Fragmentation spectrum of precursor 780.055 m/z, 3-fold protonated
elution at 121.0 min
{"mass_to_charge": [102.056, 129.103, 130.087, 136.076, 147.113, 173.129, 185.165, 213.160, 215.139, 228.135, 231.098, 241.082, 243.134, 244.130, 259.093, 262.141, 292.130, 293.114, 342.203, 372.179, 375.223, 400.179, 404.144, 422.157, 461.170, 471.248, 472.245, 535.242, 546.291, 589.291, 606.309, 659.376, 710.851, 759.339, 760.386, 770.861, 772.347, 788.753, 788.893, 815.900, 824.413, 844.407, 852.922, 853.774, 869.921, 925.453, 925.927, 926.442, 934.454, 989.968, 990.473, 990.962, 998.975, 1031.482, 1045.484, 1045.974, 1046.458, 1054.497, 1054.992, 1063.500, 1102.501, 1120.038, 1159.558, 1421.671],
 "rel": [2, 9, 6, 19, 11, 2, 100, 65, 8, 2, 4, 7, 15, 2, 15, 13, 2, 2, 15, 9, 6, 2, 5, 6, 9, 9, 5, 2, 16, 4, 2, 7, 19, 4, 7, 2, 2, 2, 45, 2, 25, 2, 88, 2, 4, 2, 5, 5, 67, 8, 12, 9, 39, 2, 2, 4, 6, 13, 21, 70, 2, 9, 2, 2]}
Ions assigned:
102.056,imm E
129.103,y1-H2O
130.087,y1-NH3
136.076,imm Y
147.113,y1
185.165,a2
213.160,b2
215.139,int. LE-CO
228.135,int. NL
231.098,int. EE-CO
241.082,int. EE-H2O
243.134,int. LE
244.130,y2-H2O
259.093,int. EE
262.141,y2
292.130,int. YGA
293.114,int. EY
342.203,b3
372.179,int. LEE
375.223,y3
404.144,int. EEY-H2O
422.157,int. EEY
471.248,b4
472.245,y4-NH3
535.242,int. LEEY
546.291,y5
659.376,y6
710.851,y12²⁺
760.386,y13²⁺
788.893,y14²⁺
815.900,y15-NH3²⁺
824.413,y15²⁺
844.407,y16-NH3²⁺
852.922,y16²⁺
925.453,b17²⁺
934.454,y17²⁺
989.968,y18-H2O²⁺
990.473,y18-NH3²⁺
998.975,y18²⁺
1054.497,y19-H2O²⁺
1054.992,y19-NH3²⁺
1063.500,y19²⁺
1120.038,y20²⁺
Shortlist:
1. VLEEYGAGVC[Carbamidomethyl]STRQEIGNLDK - 99%
Formula: C98H160N28O36S
Theoretical neutral mass: 2337.1271 Da
Matched intensity: 91%
Backbone bonds with an ion: 15 of 20
From protein: Serine palmitoyltransferase 2 (SPTLC2, O15270)
Protein positions: 195-215
Protein's organism: Homo sapiens

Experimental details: organism=Homo sapiens. Conditions of this sample: material: colorectal tissue, microdissected cells (FFPE); clinical group: adenoma. Protein cleavage by trypsin. Peptides were fragmented with HCD.